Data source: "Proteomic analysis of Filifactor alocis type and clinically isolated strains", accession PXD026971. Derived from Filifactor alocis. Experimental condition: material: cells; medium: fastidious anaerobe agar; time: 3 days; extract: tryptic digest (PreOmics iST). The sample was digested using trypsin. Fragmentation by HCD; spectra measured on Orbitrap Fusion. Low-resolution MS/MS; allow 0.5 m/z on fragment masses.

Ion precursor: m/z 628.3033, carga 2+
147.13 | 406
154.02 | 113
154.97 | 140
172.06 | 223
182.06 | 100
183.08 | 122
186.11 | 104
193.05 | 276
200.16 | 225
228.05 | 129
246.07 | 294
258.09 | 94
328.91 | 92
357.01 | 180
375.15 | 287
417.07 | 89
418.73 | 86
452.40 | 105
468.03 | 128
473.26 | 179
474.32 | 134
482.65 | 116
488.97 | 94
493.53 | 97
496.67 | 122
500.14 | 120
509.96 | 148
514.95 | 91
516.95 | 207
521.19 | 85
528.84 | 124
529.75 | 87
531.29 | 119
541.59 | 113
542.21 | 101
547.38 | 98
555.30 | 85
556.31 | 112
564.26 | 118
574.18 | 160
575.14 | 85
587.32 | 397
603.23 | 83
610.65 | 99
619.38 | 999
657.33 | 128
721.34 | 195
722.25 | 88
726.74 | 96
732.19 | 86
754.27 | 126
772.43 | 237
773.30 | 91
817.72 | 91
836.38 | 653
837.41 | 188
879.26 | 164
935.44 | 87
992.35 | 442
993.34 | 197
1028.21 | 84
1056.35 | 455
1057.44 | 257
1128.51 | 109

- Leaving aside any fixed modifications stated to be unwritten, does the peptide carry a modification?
  Yes, modified as follows: oxidation on M6.

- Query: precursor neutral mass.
  By the relation M = (m/z − 1.00728) × 2, M is 1254.592 Da.

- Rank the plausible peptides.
  QAGYDM(ox)TNIVK - confident

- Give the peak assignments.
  {"147.13": "y1", "172.06": "a2", "182.06": "b2-H2O", "183.08": "b2-NH3", "200.16": "b2", "228.05": "y2-H2O", "246.07": "y2", "418.73": "y7^2+", "473.26": "y4", "528.84": "y9^2+", "556.31": "y5-H2O", "564.26": "y10^2+", "574.18": "y5", "619.38": "parent-H2O^2+", "721.34": "y6", "722.25": "y6 M+1", "836.38": "y7", "837.41": "y7 M+1", "879.26": "b8-H2O", "992.35": "b9-H2O", "1056.35": "y9", "1057.44": "y9 M+1"}

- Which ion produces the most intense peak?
  m/z 619.38 represents parent-H2O^2+, namely the whole peptide after loss of water.

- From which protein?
  Endoribonuclease L-PSP (HMPREF0389_00588, D6GSN0), residues 63 to 73.